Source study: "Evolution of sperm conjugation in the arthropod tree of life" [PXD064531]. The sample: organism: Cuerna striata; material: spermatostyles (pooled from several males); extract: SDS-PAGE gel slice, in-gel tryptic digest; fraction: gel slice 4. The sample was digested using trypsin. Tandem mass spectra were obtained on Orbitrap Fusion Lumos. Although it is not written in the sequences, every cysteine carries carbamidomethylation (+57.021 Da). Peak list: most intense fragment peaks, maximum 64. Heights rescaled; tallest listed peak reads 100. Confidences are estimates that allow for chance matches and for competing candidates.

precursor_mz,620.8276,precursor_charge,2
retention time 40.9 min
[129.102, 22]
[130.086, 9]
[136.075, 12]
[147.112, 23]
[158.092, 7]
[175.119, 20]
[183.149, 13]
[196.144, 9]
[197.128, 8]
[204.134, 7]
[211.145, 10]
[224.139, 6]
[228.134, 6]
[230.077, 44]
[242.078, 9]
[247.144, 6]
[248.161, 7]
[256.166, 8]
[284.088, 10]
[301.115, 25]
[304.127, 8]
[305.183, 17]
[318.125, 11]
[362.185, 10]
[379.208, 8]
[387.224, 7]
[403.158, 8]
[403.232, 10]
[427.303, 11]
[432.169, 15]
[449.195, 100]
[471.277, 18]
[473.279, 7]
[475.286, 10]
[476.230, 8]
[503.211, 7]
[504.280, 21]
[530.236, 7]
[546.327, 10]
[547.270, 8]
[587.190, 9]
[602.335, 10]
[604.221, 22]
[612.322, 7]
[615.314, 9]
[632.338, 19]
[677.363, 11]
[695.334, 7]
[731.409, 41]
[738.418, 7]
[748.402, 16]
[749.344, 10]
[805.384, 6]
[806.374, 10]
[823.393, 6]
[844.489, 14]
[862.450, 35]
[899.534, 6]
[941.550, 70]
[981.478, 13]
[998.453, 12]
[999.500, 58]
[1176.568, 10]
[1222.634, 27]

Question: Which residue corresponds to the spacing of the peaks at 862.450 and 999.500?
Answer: The difference is 137.050, which corresponds to histidine (H), residue mass 137.059.

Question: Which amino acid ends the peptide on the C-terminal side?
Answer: Lysine (K)

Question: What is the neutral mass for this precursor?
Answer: 1239.641 Da, where the mass equals 2 times (m/z − 1.00728).

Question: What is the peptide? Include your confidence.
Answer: QLHNAMAGIGTK
Conf.: high, 99%

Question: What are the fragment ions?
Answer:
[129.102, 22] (y1-H2O)
[130.086, 9] (y1-NH3)
[136.075, 12] (n/a)
[147.112, 23] (y1)
[158.092, 7] (n/a)
[175.119, 20] (n/a)
[183.149, 13] (n/a)
[196.144, 9] (n/a)
[197.128, 8] (n/a)
[204.134, 7] (n/a)
[211.145, 10] (n/a)
[224.139, 6] (b2-H2O)
[228.134, 6] (internal GIG)
[230.077, 44] (n/a)
[242.078, 9] (n/a)
[247.144, 6] (n/a)
[248.161, 7] (y2)
[256.166, 8] (n/a)
[284.088, 10] (n/a)
[301.115, 25] (n/a)
[304.127, 8] (n/a)
[305.183, 17] (y3)
[318.125, 11] (n/a)
[362.185, 10] (b3-NH3)
[379.208, 8] (b3)
[387.224, 7] (n/a)
[403.158, 8] (n/a)
[403.232, 10] (n/a)
[427.303, 11] (n/a)
[432.169, 15] (n/a)
[449.195, 100] (n/a)
[471.277, 18] (n/a)
[473.279, 7] (n/a)
[475.286, 10] (y5)
[476.230, 8] (b4-NH3)
[503.211, 7] (n/a)
[504.280, 21] (n/a)
[530.236, 7] (n/a)
[546.327, 10] (y6)
[547.270, 8] (b5-NH3)
[587.190, 9] (n/a)
[602.335, 10] (n/a)
[604.221, 22] (n/a)
[612.322, 7] (precursor-NH3 2+)
[615.314, 9] (n/a)
[632.338, 19] (n/a)
[677.363, 11] (y7)
[695.334, 7] (b6)
[731.409, 41] (n/a)
[738.418, 7] (n/a)
[748.402, 16] (y8)
[749.344, 10] (b7-NH3)
[805.384, 6] (b8-H2O)
[806.374, 10] (b8-NH3)
[823.393, 6] (b8)
[844.489, 14] (n/a)
[862.450, 35] (y9)
[899.534, 6] (n/a)
[941.550, 70] (n/a)
[981.478, 13] (y10-H2O)
[998.453, 12] (n/a)
[999.500, 58] (y10)
[1176.568, 10] (n/a)
[1222.634, 27] (n/a)